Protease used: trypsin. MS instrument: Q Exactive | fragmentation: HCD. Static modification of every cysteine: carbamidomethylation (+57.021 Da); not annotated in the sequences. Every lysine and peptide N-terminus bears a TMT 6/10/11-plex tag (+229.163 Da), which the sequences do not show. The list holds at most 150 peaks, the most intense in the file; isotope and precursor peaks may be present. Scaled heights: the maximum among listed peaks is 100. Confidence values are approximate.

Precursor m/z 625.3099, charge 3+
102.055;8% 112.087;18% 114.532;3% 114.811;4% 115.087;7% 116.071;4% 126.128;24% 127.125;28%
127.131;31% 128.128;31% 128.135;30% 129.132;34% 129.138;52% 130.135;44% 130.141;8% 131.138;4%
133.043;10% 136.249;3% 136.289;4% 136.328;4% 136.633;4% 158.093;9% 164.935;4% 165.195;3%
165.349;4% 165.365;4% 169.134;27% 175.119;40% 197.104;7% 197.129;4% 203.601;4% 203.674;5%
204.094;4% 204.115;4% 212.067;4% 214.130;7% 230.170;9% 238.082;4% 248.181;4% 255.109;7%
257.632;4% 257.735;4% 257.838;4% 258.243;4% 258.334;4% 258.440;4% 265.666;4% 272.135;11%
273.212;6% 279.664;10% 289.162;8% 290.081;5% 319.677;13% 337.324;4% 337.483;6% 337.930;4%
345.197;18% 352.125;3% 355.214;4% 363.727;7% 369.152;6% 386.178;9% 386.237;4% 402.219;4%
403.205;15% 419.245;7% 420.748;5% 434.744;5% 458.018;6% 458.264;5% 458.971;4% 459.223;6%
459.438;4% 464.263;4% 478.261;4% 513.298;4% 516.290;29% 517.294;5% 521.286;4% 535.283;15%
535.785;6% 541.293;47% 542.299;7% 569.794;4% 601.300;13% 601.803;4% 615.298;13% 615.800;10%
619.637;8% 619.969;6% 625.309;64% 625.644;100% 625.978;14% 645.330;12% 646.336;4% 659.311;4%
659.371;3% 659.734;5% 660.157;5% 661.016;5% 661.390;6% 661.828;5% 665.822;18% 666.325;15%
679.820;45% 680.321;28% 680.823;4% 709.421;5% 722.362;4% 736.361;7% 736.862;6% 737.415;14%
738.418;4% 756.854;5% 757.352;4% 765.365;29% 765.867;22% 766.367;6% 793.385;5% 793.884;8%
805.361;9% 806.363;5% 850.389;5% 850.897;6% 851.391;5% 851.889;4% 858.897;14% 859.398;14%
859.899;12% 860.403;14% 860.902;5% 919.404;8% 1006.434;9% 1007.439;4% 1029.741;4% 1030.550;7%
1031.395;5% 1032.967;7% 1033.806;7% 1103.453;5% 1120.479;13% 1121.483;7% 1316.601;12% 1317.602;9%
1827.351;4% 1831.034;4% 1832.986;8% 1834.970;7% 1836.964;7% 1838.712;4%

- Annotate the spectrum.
  Imm-E: 102.06
Imm-R-NH3: 112.09
tag reporter: 126.13
tag reporter: 127.13
tag reporter: 127.13
tag reporter: 128.13
tag reporter: 128.14
tag reporter: 129.13
tag reporter: 129.14
tag reporter: 130.14
tag reporter: 130.14
tag reporter: 131.14
Imm-C(cam): 133.04
y1-NH3: 158.09
internal PV-CO: 169.13
y1: 175.12
internal PV: 197.13
internal GR: 214.13
tag ion: 230.17
y2-NH3: 272.14
b3 2+: 279.66
y2: 289.16
internal CE: 290.08
b4-NH3 2+: 319.68
b1: 345.20
y3-NH3: 386.18
b2: 402.22
y3: 403.21
b6 2+: 434.74
b7 2+: 478.26
y4: 516.29
y4 iso1: 517.29
b8 2+: 535.28
b8 2+ iso1: 535.79
b3-NH3: 541.29
b3-NH3 iso1: 542.30
b9 2+: 615.30
b9 2+ iso1: 615.80
parent-NH3 3+: 619.64
parent-NH3 3+ iso1: 619.97
parent 3+: 625.31
parent 3+ iso1: 625.64
parent 3+ iso2: 625.98
y5: 645.33
y5 iso1: 646.34
b10 2+: 679.82
b10 2+ iso1: 680.32
b10 2+ iso2: 680.82
b11 2+: 736.36
b11 2+ iso1: 736.86
b5-NH3: 737.42
b5-NH3 iso1: 738.42
y13-NH3 2+: 756.85
y13-NH3 2+ iso1: 757.35
y13 2+: 765.37
y13 2+ iso1: 765.87
y13 2+ iso2: 766.37
b12 2+: 793.39
b12 2+ iso1: 793.88
y6: 805.36
y6 iso1: 806.36
y7: 919.40
y8: 1006.43
y8 iso1: 1007.44
y9-NH3: 1103.45
y9: 1120.48
y9 iso1: 1121.48
y11: 1316.60
y11 iso1: 1317.60

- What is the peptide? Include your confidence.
  DGRPVNSNCEINNR, near certain

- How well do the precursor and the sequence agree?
  Theoretical m/z 625.3094; mass error +0.8 ppm.

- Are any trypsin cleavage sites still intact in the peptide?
  Missed cleavages: none.